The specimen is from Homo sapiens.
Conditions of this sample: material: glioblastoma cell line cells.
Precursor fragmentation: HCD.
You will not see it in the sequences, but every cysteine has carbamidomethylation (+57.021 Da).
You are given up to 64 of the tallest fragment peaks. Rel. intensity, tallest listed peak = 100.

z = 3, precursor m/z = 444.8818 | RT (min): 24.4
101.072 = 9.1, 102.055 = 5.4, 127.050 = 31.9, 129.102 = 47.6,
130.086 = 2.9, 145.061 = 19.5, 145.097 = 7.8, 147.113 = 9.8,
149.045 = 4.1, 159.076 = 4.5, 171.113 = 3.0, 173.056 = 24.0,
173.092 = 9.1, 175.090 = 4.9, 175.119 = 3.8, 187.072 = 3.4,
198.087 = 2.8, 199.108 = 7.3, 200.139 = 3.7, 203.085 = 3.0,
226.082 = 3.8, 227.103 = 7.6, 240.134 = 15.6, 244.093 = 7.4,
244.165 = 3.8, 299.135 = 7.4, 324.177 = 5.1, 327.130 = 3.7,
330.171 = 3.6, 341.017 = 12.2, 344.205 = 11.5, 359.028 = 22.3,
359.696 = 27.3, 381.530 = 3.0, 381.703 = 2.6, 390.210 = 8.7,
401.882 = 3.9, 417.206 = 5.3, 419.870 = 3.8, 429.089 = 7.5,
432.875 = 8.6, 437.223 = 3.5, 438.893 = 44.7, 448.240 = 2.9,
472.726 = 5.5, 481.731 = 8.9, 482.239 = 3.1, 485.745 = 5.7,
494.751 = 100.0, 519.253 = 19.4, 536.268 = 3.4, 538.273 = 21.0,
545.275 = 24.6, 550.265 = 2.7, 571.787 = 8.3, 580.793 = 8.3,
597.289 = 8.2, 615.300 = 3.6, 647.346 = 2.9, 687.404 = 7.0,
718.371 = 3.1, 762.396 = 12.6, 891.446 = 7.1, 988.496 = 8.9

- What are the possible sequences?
  GDATPEGEKATEK, firm, 99%

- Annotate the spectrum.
  102.055 = immonium E; 129.102 = y1-H2O; 130.086 = y1-NH3; 145.061 = a2; 147.113 = y1; 173.056 = b2; 226.082 = b3-H2O; 244.093 = b3; 327.130 = b4-H2O; 381.703 = y7²⁺; 437.223 = y8-H2O²⁺; 448.240 = y4; 485.745 = y9-H2O²⁺; 494.751 = y9²⁺; 536.268 = y10-H2O²⁺; 545.275 = y10²⁺; 571.787 = y11-H2O²⁺; 580.793 = y11²⁺; 762.396 = y7; 891.446 = y8; 988.496 = y9

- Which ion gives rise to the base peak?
  The peak at m/z 494.751 belongs to y9²⁺, i.e. the last 9 residues (PEGEKATEK), charge 2+.

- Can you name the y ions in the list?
  y1, y4, y7, y8, y9, y10 and y11.

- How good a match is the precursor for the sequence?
  Calculated m/z 444.8808 implies an error of +2.3 ppm.

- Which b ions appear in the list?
  b2 and b3.